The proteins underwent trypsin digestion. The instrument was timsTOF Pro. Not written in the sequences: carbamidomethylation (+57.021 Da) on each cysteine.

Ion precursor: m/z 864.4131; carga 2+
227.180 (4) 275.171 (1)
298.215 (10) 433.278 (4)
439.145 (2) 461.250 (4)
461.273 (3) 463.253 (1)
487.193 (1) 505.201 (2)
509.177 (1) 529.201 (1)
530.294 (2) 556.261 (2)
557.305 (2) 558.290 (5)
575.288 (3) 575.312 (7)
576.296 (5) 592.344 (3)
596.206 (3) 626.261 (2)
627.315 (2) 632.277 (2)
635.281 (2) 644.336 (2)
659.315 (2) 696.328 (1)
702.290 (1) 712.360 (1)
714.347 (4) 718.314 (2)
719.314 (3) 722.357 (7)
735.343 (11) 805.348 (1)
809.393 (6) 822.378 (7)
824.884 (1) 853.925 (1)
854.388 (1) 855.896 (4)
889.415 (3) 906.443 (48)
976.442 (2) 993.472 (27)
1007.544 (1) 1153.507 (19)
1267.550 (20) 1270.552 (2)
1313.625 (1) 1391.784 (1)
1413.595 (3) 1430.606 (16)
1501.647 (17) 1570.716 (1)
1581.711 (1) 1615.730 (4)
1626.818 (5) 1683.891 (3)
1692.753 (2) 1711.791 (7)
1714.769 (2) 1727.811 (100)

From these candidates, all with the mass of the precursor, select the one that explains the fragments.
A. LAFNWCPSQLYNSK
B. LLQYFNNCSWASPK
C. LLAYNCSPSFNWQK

Answer C: LLAYNCSPSFNWQK. Looking at matched b and y ions, we get 3 for A, 2 for B and 17 for C.

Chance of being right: 99%
Identified fragments: 275.171: y_2, 461.250: y_3, 575.288: y_4, 722.357: y_5, 809.393: y_6, 906.443: y_7, 993.472: y_8, 1153.507: y_9, 1267.550: y_10, 1430.606: y_11, 1501.647: y_12, 298.215: b_3, 461.273: b_4, 575.312: b_5, 735.343: b_6, 822.378: b_7, 1581.711: b_13, 889.415: y_7-NH3, 976.442: y_8-NH3, 1413.595: y_11-NH3, 557.305: b_5-H2O, 558.290: b_5-NH3, 718.314: b_6-NH3, 805.348: b_7-NH3, 433.278: a_4, 855.896: prec-NH3^2, 1727.811: prec, 509.177: internal-AYNC, 632.277: internal-PSFNW